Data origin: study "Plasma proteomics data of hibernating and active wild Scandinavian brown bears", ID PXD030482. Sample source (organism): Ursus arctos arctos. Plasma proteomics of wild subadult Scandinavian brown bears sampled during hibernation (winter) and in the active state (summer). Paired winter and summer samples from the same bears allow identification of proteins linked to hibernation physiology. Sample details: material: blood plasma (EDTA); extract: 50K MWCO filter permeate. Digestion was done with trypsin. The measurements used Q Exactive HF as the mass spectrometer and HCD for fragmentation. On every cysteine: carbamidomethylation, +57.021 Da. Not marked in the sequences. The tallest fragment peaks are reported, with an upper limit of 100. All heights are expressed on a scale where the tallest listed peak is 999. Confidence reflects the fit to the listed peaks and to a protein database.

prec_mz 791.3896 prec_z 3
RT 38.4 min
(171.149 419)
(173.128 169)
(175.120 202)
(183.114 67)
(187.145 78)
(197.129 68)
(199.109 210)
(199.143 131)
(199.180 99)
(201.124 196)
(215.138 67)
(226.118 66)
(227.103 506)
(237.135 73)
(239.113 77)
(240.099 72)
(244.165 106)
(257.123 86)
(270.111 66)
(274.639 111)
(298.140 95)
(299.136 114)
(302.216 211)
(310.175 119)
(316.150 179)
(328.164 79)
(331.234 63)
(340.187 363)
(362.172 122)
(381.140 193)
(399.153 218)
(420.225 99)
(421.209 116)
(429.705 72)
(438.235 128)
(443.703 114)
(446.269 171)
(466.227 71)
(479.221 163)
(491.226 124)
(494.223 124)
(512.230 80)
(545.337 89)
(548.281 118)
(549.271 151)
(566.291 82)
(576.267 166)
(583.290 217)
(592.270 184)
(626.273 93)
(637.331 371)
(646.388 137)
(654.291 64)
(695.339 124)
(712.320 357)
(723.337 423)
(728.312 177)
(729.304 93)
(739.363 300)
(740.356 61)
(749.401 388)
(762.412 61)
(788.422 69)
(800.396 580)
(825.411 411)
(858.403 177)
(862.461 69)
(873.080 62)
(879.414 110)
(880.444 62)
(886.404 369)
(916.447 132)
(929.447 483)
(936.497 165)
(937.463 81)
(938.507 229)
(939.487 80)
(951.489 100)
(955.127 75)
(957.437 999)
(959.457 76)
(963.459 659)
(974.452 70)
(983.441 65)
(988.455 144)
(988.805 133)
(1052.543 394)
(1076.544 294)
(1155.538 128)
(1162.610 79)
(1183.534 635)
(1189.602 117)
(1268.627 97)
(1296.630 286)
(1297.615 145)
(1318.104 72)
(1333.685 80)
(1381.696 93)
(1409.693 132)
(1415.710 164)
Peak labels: no assignments
Top hit: none found
Observed mass: 2371.147 Da